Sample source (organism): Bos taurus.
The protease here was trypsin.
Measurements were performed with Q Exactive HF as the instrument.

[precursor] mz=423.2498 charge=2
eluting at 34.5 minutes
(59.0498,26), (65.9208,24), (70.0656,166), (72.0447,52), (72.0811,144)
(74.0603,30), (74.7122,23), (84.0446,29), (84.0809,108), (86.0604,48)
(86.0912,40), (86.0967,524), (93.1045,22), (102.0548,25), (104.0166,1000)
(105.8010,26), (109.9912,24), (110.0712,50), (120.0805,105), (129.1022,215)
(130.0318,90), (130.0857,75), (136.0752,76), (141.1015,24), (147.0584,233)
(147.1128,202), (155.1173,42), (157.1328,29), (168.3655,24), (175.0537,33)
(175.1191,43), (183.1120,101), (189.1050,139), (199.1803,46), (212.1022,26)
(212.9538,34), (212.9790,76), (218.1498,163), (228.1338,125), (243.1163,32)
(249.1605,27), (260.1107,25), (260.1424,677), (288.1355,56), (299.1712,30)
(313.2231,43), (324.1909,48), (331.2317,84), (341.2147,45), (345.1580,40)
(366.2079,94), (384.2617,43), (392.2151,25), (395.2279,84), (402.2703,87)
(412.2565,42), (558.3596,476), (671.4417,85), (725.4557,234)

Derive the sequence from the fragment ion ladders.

Taking the precursor at m/z 423.2498 with its charge of 2+, we get a neutral mass of 844.485 Da.

The y-ion series, read from the C-terminus, with a start of 19.018 (water plus a proton):
y1 147.1128: +128.0950 = K
y2 218.1498: +71.0370 = A
y3 331.2317: +113.0819 = L/I
y4 402.2703: +71.0386 = A
y? 558.3596: +156.0893 = possibly R, or G + V
y? 671.4417: +113.0821 = L/I
MH+ exceeds the last y ion by 174.05, corresponding to C(+71.04)

b series from the N-terminal end, starting value H+ (1.007):
b2 288.1355: +287.1282 = possibly C(+71.04) + L/I, or M + R, or T + W
b3 345.1580: +57.0225 = G

The complement of y 402.2703 lies 99.07 from b 345.1580: V

So the match is C(+71.04)LGVALAK, and its mass works out to 844.484 Da. The masses do not tell L from I, so that choice is not read from the ladders.

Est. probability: 0.99
Matched peaks:
260.1424: a2
86.0967: L/I immonium
558.3596: y6
147.0584: a1
129.1022: y1-H2O
147.1128: y1
218.1498: y2
72.0811: V immonium
228.1338: int. GVA
84.0809: K-NH3 immonium
402.2703: y4
671.4417: y7
331.2317: y3
130.0857: y1-NH3
288.1355: b2
341.2147: int. LGVA
384.2617: y4-H2O
313.2231: y3-H2O
345.1580: b3